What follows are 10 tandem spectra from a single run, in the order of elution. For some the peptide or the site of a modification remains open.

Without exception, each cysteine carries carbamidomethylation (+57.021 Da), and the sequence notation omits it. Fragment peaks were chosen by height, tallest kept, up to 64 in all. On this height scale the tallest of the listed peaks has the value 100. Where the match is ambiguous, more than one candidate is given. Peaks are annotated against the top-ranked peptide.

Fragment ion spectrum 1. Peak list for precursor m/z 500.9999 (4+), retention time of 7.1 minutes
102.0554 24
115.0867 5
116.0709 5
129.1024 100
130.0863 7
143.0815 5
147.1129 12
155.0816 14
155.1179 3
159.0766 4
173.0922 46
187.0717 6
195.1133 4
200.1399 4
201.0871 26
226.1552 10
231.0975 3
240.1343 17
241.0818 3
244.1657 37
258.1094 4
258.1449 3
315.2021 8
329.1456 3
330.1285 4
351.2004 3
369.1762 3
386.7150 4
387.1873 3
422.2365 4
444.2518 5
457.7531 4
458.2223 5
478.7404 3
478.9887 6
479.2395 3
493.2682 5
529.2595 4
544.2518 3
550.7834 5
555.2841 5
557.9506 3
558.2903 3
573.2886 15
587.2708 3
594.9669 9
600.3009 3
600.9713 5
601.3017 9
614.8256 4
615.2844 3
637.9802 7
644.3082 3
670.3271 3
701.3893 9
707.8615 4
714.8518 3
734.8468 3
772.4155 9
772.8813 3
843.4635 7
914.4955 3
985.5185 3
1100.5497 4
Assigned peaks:
102.0554,imm E
115.0867,internal AA-CO
129.1024,y1-H2O+
130.0863,y1-NH3+
143.0815,internal AA
147.1129,y1+
159.0766,internal EG-CO
173.0922,a2+
187.0717,internal EG
200.1399,internal AK
201.0871,b2+
226.1552,y2-H2O+
244.1657,y2+
258.1094,internal DAA
258.1449,y7+++
315.2021,y3+
329.1456,internal DAAA
330.1285,b3+
351.2004,y6++
369.1762,internal EEK-H2O
386.7150,y7++
387.1873,internal EEK
422.2365,y8++
444.2518,y4+
457.7531,y9++
458.2223,b4+
493.2682,y10++
544.2518,b10++
550.7834,y11++
555.2841,y5-H2O+
557.9506,y16+++
558.2903,y16+++ 13C
573.2886,y5+
587.2708,b5+
600.9713,y17+++
601.3017,y17+++ 13C
614.8256,y12++
615.2844,b12++
701.3893,y6+
707.8615,y14++
714.8518,b14++
772.4155,y7+
843.4635,y8+
914.4955,y9+
985.5185,y10+
1100.5497,y11+
Rank 1: AEEKEGEKDAAAAKEEAPK (confidence 99%)
PTMs: none
Calculated mass: 1999.9698 Da
Residues the ladder does not order: A1-E2, G6-E7

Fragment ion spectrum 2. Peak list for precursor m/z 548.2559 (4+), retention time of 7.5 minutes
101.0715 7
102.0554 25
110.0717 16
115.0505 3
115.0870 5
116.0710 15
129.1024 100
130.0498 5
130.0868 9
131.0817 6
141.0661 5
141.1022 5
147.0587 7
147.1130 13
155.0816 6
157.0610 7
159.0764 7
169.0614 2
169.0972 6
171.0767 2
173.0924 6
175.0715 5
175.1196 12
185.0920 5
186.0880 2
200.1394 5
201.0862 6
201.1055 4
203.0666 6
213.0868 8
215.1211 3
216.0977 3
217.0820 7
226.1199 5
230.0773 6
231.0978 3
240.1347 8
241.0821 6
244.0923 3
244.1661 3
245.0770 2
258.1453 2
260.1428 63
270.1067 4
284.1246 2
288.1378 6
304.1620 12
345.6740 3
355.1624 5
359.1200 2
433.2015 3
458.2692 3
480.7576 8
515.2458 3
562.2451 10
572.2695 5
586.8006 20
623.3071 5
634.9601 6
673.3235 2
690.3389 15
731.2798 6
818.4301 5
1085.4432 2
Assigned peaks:
102.0554,imm E
147.0587,a1+
175.1196,y1+
230.0773,internal GGD
260.1428,a2+
284.1246,internal PDA
288.1378,b2+
304.1620,y2+
345.6740,y5++
355.1624,internal PDAA
359.1200,internal GGDE
433.2015,y3+
480.7576,y8++
562.2451,y4+
586.8006,y10++
634.9601,y17+++
673.3235,y5-NH3+
690.3389,y5+
818.4301,y6+
Rank 1: (carb)-MLGGDEEKDPDAAKKEEER (confidence 99%)
PTMs: carbamylation on the N-terminus
Calculated mass: 2188.9906 Da
Residues the ladder does not order: M1-L2, G3-D9, P10-D11

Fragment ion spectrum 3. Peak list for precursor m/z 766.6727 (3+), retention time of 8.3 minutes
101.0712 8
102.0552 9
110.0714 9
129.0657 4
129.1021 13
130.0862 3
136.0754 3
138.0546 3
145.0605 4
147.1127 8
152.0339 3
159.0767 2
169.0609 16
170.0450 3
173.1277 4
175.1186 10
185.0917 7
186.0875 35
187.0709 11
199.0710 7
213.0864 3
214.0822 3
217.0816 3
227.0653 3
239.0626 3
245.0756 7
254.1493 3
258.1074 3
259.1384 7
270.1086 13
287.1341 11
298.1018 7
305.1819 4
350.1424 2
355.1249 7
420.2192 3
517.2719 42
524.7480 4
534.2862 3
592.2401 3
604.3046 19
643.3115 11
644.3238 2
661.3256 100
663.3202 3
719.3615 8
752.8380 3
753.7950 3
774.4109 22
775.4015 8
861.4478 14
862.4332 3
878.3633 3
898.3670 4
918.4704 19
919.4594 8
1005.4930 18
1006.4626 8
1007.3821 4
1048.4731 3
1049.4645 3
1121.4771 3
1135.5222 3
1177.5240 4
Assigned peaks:
101.0712,imm Q
110.0714,imm H
145.0605,internal SG
159.0767,internal SA
169.0609,b2-NH3+
175.1186,y1+
185.0917,internal SP
186.0875,b2+
259.1384,y5++
270.1086,b3-NH3+
287.1341,b3+
420.2192,y4+
517.2719,y5+
604.3046,y6+
643.3115,y7-H2O+
661.3256,y7+
753.7950,b15-H2O++
774.4109,y8+
861.4478,y9+
878.3633,b8+
918.4704,y10+
1005.4930,y11+
1121.4771,b10+
1177.5240,y13+
Rank 1: GQTPNHN(deam)QQDGDSGSLGSPSASR (confidence 40%); else GQTPN(deam)HNQQDGDSGSLGSPSASR (confidence 30%); else GQTPNHNQ(deam)QDGDSGSLGSPSASR (confidence 20%)
The peaks do not settle the modification site.

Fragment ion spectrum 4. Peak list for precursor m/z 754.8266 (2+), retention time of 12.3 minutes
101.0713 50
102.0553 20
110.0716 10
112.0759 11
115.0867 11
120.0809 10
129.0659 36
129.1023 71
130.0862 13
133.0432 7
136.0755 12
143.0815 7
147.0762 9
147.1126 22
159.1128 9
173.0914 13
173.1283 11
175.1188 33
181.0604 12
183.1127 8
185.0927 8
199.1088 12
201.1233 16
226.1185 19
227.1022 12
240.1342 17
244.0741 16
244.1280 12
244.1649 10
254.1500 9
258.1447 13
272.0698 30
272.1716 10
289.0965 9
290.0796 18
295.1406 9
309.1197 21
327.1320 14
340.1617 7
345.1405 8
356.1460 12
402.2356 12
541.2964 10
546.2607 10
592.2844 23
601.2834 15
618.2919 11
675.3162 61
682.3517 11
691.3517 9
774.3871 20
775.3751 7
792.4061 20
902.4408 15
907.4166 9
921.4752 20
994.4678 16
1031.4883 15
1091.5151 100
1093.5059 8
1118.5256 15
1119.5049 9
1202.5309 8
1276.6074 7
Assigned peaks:
101.0713,imm Q
102.0553,a1+
133.0432,imm C(cam)
175.1188,y1+
240.1342,internal ASV-H2O
258.1447,internal ASV
272.0698,b2-H2O+
290.0796,b2+
546.2607,y10++
592.2844,y5+
601.2834,y11-H2O++
691.3517,y6+
774.3871,y7-H2O+
775.3751,y7-NH3+
792.4061,y7+
907.4166,y8+
994.4678,y9+
1091.5151,y10+
1202.5309,y11-NH3+
Rank 1: Q(deam)CQPSDTVCASVR (confidence 70%); else QCQ(deam)PSDTVCASVR (confidence 30%)
The peaks do not settle the modification site.

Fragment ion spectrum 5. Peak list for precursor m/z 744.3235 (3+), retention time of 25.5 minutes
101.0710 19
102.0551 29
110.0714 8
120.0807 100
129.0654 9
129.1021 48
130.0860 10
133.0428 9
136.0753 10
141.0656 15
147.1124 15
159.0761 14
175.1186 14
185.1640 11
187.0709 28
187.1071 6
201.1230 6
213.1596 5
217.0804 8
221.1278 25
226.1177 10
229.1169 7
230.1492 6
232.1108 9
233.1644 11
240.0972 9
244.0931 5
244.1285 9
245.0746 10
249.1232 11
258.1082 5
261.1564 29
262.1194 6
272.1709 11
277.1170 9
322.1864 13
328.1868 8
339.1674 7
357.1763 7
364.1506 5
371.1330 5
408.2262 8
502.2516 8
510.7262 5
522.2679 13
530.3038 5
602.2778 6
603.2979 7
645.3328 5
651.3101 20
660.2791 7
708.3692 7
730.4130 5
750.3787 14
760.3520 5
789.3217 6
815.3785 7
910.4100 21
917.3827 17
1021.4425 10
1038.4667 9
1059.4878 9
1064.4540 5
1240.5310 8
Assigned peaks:
101.0710,imm Q
102.0551,imm E
120.0807,imm F
129.1021,y1-H2O+
130.0860,y1-NH3+
133.0428,imm C(cam)
147.1124,y1+
159.0761,a2+
187.0709,b2+
201.1230,internal VQ(deam)-CO
217.0804,internal DE-CO
229.1169,internal VQ(deam)
230.1492,internal TK
240.0972,internal EQ-H2O
244.0931,internal Q(deam)N
244.1285,y2-NH3+
245.0746,internal DE
249.1232,internal FE-CO
258.1082,internal EQ
261.1564,y2+
262.1194,internal NF
277.1170,internal FE
408.2262,y3+
522.2679,y4+
651.3101,y5+
660.2791,b6+
750.3787,y6+
789.3217,b7+
910.4100,y7+
917.3827,b8+
1021.4425,y8-NH3+
1038.4667,y8+
1064.4540,b9+
Rank 1: ADETKDEQFEQCVQ(deam)NFNK (confidence 95%)
PTMs: deamidation on Q14
Calculated mass: 2229.9484 Da
Residues the ladder does not order: A1-D2, E3-D6

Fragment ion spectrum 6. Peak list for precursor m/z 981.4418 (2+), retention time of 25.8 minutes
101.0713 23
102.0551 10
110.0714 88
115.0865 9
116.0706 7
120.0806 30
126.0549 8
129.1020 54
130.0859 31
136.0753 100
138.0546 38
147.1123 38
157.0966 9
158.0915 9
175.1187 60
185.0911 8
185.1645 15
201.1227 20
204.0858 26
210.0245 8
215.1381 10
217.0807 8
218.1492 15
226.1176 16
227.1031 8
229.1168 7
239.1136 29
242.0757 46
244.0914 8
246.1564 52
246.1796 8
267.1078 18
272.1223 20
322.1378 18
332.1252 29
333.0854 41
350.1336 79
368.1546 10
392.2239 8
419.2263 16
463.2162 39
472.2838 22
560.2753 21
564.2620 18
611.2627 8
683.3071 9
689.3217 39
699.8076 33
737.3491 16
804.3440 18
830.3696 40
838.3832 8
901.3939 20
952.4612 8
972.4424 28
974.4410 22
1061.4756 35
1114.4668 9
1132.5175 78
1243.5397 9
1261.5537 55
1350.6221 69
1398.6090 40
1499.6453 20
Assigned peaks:
101.0713,imm Q
102.0551,imm E
110.0714,imm H
136.0753,imm Y
158.0915,y1-NH3+
175.1187,y1+
201.1227,internal LD-CO
215.1381,internal LT
229.1168,internal LD
239.1136,internal TH
246.1564,y2+
267.1078,internal HE
322.1378,a3+
332.1252,b3-H2O+
350.1336,b3+
368.1546,internal THE
463.2162,b4+
560.2753,y5+
564.2620,b5+
683.3071,b6-H2O+
689.3217,y6+
699.8076,y13++
804.3440,y7+
830.3696,b7+
901.3939,b8+
972.4424,p-H2O++
974.4410,y9+
1061.4756,y10+
1132.5175,y11+
1243.5397,y12-H2O+
1261.5537,y12+
1398.6090,y13+
1499.6453,y14+
Rank 1: (ac)-GSYLTHEASGLDEQGEAR (confidence 99%)
PTMs: acetylation on the N-terminus
Calculated mass: 1960.8763 Da
Residues the ladder does not order: G1-Y3, G10-L11, Q14-E16

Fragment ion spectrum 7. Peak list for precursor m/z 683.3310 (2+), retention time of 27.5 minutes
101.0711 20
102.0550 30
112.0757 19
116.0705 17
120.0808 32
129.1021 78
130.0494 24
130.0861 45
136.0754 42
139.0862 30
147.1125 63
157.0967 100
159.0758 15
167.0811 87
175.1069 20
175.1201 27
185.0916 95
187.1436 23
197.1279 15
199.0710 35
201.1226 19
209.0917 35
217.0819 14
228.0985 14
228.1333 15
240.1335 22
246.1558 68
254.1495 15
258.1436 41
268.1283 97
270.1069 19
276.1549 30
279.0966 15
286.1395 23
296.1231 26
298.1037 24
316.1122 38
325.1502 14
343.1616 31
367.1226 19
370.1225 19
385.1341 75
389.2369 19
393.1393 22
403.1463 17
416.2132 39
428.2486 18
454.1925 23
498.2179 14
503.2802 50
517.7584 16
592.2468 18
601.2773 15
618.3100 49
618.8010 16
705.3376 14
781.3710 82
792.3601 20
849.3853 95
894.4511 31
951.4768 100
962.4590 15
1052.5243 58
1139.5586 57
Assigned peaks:
102.0550,a1+
129.1021,y1-H2O+
130.0494,b1+
130.0861,y1-NH3+
136.0754,imm Y
147.1125,y1+
209.0917,b2-H2O+
258.1436,y2-H2O+
276.1549,y2+
286.1395,a3+
296.1231,b3-H2O+
343.1616,internal DNL
389.2369,y3+
393.1393,internal YDN
454.1925,b5-H2O+
503.2802,y4+
517.7584,y9-H2O++
601.2773,y5-NH3+
618.3100,y5+
618.8010,y11++
781.3710,y6+
894.4511,y7+
951.4768,y8+
1052.5243,y9+
1139.5586,y10+
Rank 1: (ac)-SPSTGLYDNLEK (confidence 99%)
PTMs: acetylation on the N-terminus
Calculated mass: 1364.6460 Da
Residues the ladder does not order: none

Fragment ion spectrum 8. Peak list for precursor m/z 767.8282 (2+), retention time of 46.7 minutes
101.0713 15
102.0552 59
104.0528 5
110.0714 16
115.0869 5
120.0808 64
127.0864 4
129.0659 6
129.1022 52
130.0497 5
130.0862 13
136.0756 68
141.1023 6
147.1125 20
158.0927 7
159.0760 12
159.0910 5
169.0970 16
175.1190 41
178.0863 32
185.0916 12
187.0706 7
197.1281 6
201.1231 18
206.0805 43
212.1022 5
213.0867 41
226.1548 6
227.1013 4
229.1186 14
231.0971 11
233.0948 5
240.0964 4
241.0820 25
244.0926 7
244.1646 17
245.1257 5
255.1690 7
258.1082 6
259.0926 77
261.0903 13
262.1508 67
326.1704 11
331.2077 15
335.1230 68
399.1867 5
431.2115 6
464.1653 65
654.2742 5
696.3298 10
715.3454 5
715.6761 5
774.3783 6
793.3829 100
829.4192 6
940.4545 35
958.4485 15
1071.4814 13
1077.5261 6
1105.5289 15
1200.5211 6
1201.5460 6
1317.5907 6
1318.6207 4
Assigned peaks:
102.0552,imm E
104.0528,imm M
120.0808,imm F
136.0756,imm Y
141.1023,internal PA-CO
158.0927,y1-NH3+
169.0970,internal PA
175.1190,y1+
178.0863,a1+
206.0805,b1+
231.0971,internal EE-CO
233.0948,internal EM-CO
241.0820,internal EE-H2O
245.1257,y2-NH3+
259.0926,internal EE
261.0903,internal EM
262.1508,y2+
335.1230,b2+
464.1653,b3+
696.3298,y6+
793.3829,y7+
940.4545,y8+
1071.4814,y9+
Rank 1: (ac)-YEEMFPAFTDSR (confidence 99%)
PTMs: acetylation on the N-terminus
Calculated mass: 1533.6446 Da
Residues the ladder does not order: A7-D10

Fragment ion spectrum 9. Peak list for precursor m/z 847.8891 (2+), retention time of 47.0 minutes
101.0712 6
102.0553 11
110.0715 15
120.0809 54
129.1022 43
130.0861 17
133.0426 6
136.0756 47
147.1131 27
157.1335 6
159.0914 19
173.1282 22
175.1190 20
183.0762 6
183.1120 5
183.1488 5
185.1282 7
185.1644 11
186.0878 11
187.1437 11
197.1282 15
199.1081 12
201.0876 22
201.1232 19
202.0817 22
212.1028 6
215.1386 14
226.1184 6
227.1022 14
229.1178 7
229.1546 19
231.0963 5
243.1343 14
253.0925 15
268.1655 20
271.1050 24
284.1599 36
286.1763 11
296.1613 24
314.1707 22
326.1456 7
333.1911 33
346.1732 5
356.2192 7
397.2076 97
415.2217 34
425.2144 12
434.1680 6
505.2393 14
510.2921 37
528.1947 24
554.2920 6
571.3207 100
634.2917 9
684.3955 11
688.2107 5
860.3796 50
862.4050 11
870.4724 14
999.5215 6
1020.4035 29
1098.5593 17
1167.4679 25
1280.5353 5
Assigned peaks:
102.0553,imm E
120.0809,imm F
129.1022,y1-H2O+
130.0861,y1-NH3+
133.0426,imm C(cam)
147.1131,y1+
159.0914,imm W
173.1282,internal SL-CO
183.0762,b2-H2O+
183.1120,internal SL-H2O
187.1437,internal LT-CO
197.1282,internal LT-H2O
199.1081,internal PE-CO
201.0876,b2+
201.1232,internal SL
215.1386,internal LT
227.1022,internal PE
286.1763,a3+
296.1613,b3-H2O+
314.1707,b3+
333.1911,y2+
397.2076,b4-H2O+
415.2217,b4+
505.2393,y4+
510.2921,b5-H2O+
528.1947,internal PEEGD
634.2917,y5+
860.3796,y7+
1020.4035,y8+
1167.4679,y9+
Rank 1: (ac)-ASLTLFCPEEGDWK (confidence 99%)
PTMs: acetylation on the N-terminus
Calculated mass: 1693.7658 Da
Residues the ladder does not order: A1-S2, P8-E9, G11-D12

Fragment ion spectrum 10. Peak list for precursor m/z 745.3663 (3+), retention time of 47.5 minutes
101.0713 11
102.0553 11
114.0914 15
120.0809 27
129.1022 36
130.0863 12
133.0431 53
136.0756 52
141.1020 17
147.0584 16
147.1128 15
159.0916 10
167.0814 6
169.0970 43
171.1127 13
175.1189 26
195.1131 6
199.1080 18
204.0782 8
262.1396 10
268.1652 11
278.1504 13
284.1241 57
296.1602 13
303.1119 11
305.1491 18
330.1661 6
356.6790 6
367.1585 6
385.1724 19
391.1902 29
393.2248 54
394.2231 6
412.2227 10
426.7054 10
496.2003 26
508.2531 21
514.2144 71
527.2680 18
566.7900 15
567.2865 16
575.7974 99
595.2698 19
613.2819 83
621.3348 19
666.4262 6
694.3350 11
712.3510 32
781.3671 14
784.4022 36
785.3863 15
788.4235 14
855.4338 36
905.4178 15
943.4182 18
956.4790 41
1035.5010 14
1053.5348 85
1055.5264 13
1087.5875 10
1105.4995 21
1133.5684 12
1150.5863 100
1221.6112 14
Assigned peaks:
102.0553,imm E
114.0914,a1+
120.0809,imm F
133.0431,imm C(cam)
136.0756,imm Y
141.1020,internal PA-CO
169.0970,internal PA
171.1127,internal PT-CO
175.1189,y1+
195.1131,internal PP
199.1080,internal PT
278.1504,internal PPT-H2O
284.1241,internal PAD
296.1602,internal PPT
330.1661,internal TEV
385.1724,internal PADT
393.2248,y3+
508.2531,y4+
514.2144,internal PADTE
527.2680,y9++
566.7900,y10-H2O++
567.2865,y10-NH3++
575.7974,y10++
613.2819,internal PADTEV
621.3348,y5+
784.4022,y6+
855.4338,y7+
956.4790,y8+
1053.5348,y9+
1133.5684,y10-NH3+
1150.5863,y10+
1221.6112,y11+
Rank 1: (ac)-VPADTEVVCAPPTAYIDFAR (confidence 99%)
PTMs: acetylation on the N-terminus
Calculated mass: 2233.0725 Da
Residues the ladder does not order: V1-C9, F18-A19

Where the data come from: Sampled organism(s): Homo sapiens. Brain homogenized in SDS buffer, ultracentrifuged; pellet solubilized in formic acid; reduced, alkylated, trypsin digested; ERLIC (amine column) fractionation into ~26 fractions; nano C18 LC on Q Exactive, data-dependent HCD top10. The sample: run type: fraction series; material: post-mortem brain tissue; clinical group: dementia; fraction: ERLIC fraction 12. Proteins were subjected to digestion with trypsin. MS/MS fragmentation: HCD.